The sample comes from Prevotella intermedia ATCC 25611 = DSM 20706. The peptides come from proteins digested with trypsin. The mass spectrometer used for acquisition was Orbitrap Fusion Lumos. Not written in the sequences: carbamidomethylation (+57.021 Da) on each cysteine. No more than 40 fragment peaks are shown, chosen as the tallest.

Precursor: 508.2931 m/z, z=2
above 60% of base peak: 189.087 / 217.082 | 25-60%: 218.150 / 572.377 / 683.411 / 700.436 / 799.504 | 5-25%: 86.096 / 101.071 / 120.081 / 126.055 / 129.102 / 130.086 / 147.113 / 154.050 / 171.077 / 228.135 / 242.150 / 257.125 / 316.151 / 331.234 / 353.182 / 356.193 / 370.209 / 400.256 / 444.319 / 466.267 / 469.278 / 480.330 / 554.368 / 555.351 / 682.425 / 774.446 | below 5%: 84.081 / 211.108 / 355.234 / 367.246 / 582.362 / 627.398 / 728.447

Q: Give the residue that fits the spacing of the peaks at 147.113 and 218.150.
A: The gap equals 71.037 and corresponds to alanine (A), which has a residue mass of 71.037.

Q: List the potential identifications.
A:
- SEVQQLLAK [near certain]

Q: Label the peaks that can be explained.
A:
mz,ion
147.113,y1
218.150,y2
331.234,y3
444.319,y4
572.377,y5
700.436,y6
799.504,y7
400.256,y7²⁺
217.082,b2
316.151,b3
129.102,y1-H2O
130.086,y1-NH3
555.351,y5-NH3
683.411,y6-NH3
189.087,a2
228.135,internal-VQ
242.150,internal-QL
257.125,internal-QQ
355.234,internal-QLL
356.193,internal-VQQ
370.209,internal-QQL
469.278,internal-VQQL
84.081,imm(K-NH3)
86.096,imm(L/I)
101.071,imm(Q)